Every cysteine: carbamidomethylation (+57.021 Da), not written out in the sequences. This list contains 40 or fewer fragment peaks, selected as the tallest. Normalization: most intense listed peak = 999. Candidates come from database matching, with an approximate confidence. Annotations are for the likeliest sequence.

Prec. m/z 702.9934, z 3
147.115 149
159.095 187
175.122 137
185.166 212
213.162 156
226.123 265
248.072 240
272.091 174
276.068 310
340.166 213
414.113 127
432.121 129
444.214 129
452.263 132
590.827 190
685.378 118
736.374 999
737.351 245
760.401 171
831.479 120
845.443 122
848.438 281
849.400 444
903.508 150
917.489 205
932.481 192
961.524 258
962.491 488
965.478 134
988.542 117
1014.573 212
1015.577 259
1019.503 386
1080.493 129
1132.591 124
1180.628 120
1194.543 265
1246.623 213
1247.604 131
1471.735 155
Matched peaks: 147.115 is y1 +K; 845.443 is y9; 932.481 is y10 +S; 1019.503 is y11 +S; 1132.591 is y12 +L; 1246.623 is y13 +N; 1471.735 is y15 +PQ; 736.374 is y15++; 276.068 is b2 +DC; 248.072 is a2; 340.166 is PQN internal
Ranking:
1. DCSCIPQNLSSGFGHATAGK	90%
Formula: C86H135N27O31S2
Bonds covered: 8 of 19
Protein match: Solute carrier organic anion transporter family member 4A1 (SLCO4A1, Q96BD0)
Residues: 550-569
Protein's organism: Homo sapiens

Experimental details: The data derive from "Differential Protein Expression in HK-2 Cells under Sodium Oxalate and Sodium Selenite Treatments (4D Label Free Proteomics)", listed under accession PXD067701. Organism of origin: Homo sapiens. Proteins were digested with trypsin. These are HCD spectra acquired on Q Exactive.